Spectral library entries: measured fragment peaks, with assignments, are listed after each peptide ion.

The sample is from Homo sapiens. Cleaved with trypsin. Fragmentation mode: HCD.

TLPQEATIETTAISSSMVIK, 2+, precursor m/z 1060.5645
<pre>
104.1125, 7.6
112.0371, 9.1
134.1106, 7.8
147.1140, 10.9 y1+
161.1486, 8.7
183.2081, 7.5
226.1191, 52.0 internal PQ
226.6127, 8.4
257.1719, 8.2
260.1972, 13.1 y2+
263.0469, 8.0
302.0085, 23.8
355.1619, 54.5 internal PQE
397.8246, 8.6
424.9568, 8.4
426.1964, 50.9 internal PQEA
509.2402, 18.7
527.2466, 11.0 internal PQEAT
613.3370, 10.4
622.3169, 20.1 b6-H2O+
622.9190, 7.7
640.3291, 22.7 b6+
724.3587, 8.4 b7-NH3+
751.4055, 38.9 y7+
765.3621, 11.7
864.4808, 15.9 y8+
932.4440, 10.3
935.5103, 15.3 y9+
944.4987, 24.1 y18-H2O++
953.4998, 100.0 y18++
1036.5759, 17.6 y10+
1137.6134, 30.4 y11+
1266.6647, 90.2 y12+
1267.6508, 12.4
1379.7510, 26.1 y13+
1480.7845, 29.5 y14+
1551.8311, 28.1 y15+
1680.8755, 22.0 y16+
</pre>
Probability: 0.99

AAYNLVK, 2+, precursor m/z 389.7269
<pre>
101.0717, 6.0
102.0557, 6.7
104.0537, 8.5
105.0664, 11.5
110.0721, 52.1
115.0872, 100.0 a2+
129.1028, 33.7 y1-H2O+
130.0868, 22.5 y1-NH3+
136.0761, 62.8 immonium Y
143.0819, 45.4 b2+
147.1130, 35.2 y1+
159.1130, 18.9
169.1336, 14.2
175.1194, 18.9
180.1018, 15.2
183.1125, 7.0
204.2330, 6.1
207.1135, 7.4
217.1367, 9.5
228.1346, 8.2 internal NL
246.1819, 23.2 y2+
258.1458, 8.3
269.1069, 6.8
278.1138, 48.3 internal YN
288.2036, 8.0
327.2039, 6.6 internal NLV
349.1542, 13.4 internal AYN
359.2667, 14.4 y3+
377.1927, 6.1
402.2427, 10.2
434.2398, 6.8
460.2325, 6.0
462.2269, 11.7
473.3090, 27.2 y4+
490.2663, 6.1 internal YNLV
503.2976, 20.2
517.2738, 6.1
636.3717, 82.3 y5+
666.2844, 10.9
707.4085, 40.3 y6+
</pre>
Probability: 0.99

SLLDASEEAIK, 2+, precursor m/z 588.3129
<pre>
129.1033, 2.7 y1-H2O+
130.0869, 2.5 y1-NH3+
147.1135, 5.6 y1+
159.9737, 1.8
173.1287, 100.0 a2+
199.1806, 2.7
201.1237, 59.7 b2+
203.5085, 7.3
203.5345, 2.5
229.1188, 7.2 internal LD
260.1980, 2.4 y2+
302.0086, 5.7
314.2091, 4.1 b3+
331.2347, 7.2 y3+
346.1235, 2.3 internal SEE
417.1639, 4.6 internal ASEE
460.2779, 5.9 y4+
532.1873, 3.1
577.3331, 2.8
585.2158, 2.2
603.2260, 8.6
671.6454, 2.2
676.3509, 15.0 y6+
716.3111, 6.2
747.3918, 25.1 y7+
862.4158, 52.5 y8+
975.5022, 43.3 y9+
</pre>
Probability: 0.99

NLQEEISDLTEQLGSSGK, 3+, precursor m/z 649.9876
<pre>
101.0717, 22.9 immonium Q
102.0555, 14.2 immonium E
183.1132, 10.4 internal IS-H2O
200.1396, 69.2 a2+
201.1239, 9.0 internal IS
203.0666, 10.4 internal SD
203.1020, 9.0 internal TE-CO
204.1342, 13.9 y2+
228.1342, 26.1 b2+
231.0976, 16.8 internal TE
240.0988, 12.5 internal QE-H2O
258.1084, 20.3 internal QE
272.1733, 8.8
291.1665, 26.8 y3+
356.1928, 24.6 b3+
359.1560, 9.7 internal TEQ
378.1987, 24.5 y4+
387.1522, 12.8 internal QEE
399.1888, 11.2
417.2056, 9.5 y5-H2O+
435.2208, 100.0 y5+
485.2359, 20.0 b4+
500.2344, 8.4 internal LQEE
548.3048, 57.6 y6+
597.2499, 9.7 b5-NH3+
614.2784, 43.0 b5+
658.3533, 8.5 y7-H2O+
659.3369, 33.0 y7-NH3+
676.3640, 41.0 y7+
710.3401, 10.6 b6-NH3+
727.3641, 25.7 b6+
787.3902, 14.0 y8-H2O+
788.3783, 9.7 y8-NH3+
805.4060, 60.9 y8+
810.3904, 17.3
906.4526, 63.5 y9+
911.4093, 11.1 b8-H2O+
912.3981, 9.2 b8-NH3+
929.4204, 23.2 b8+
1221.6072, 11.8 y12+
</pre>
Probability: 0.99

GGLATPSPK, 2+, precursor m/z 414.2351
<pre>
110.0717, 8.9
115.0507, 9.2 b2+
129.1027, 16.9 y1-H2O+
136.0762, 20.4
143.1184, 13.5 internal GL-CO
147.1133, 13.9 y1+
152.0710, 35.3
171.1130, 9.6 internal GL
175.1195, 16.7
180.0659, 7.3
183.1134, 9.2
185.0924, 15.4 internal PS
185.1295, 11.6 internal LA
199.1080, 12.0 internal TP
200.1395, 10.6 a3+
211.1454, 8.2
223.1079, 28.4
226.1550, 12.4 y2-H2O+
227.1026, 11.4
228.1345, 53.9 b3+
244.1659, 82.7 y2+
256.1475, 8.7 y5-H2O++
262.1519, 11.2
291.6664, 8.3 y6-H2O++
299.1713, 9.9 b4+
308.6379, 7.8
331.1977, 16.3 y3+
341.1812, 8.6
348.2089, 18.2 y7-H2O++
357.6752, 12.2
375.2354, 16.6
410.2402, 18.4 y4-H2O+
428.2514, 56.9 y4+
488.2468, 26.9
529.2991, 68.2 y5+
577.2951, 46.7
582.3260, 59.6 y6-H2O+
583.3375, 13.5
600.3364, 100.0 y6+
713.4267, 7.3 y7+
</pre>
Probability: 0.99

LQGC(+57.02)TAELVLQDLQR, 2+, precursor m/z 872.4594
<pre>
131.1186, 22.1
136.0762, 37.1
147.1125, 7.6
175.1191, 13.5 y1+
207.1135, 30.3
225.1231, 13.4 b2-NH3+
228.0977, 8.2
235.1080, 54.1
242.1501, 41.4 b2+
299.1714, 15.0 b3+
303.1775, 8.3 y2+
306.1452, 17.6
333.1915, 15.3
355.1618, 12.5
391.1610, 9.5
393.1761, 9.2
416.2590, 14.8 y3+
461.2473, 11.9
462.1974, 9.1
531.2906, 18.0 y4+
659.3497, 28.7 y5+
687.3463, 100.0
760.3254, 7.1 b7+
772.4309, 66.4 y6+
788.3951, 51.6
901.4784, 24.6
984.5829, 35.7 y8+
988.5102, 79.2
1101.5940, 43.8
1113.6318, 40.5 y9+
1184.6638, 32.9 y10+
1264.6528, 27.6
1265.6404, 7.1
1285.7191, 33.6 y11+
1286.6970, 9.8
1351.7012, 19.6
1438.7229, 17.0
1445.7511, 10.9 y12+
1502.7655, 65.3 y13+
1509.7577, 8.2
</pre>
Probability: 0.99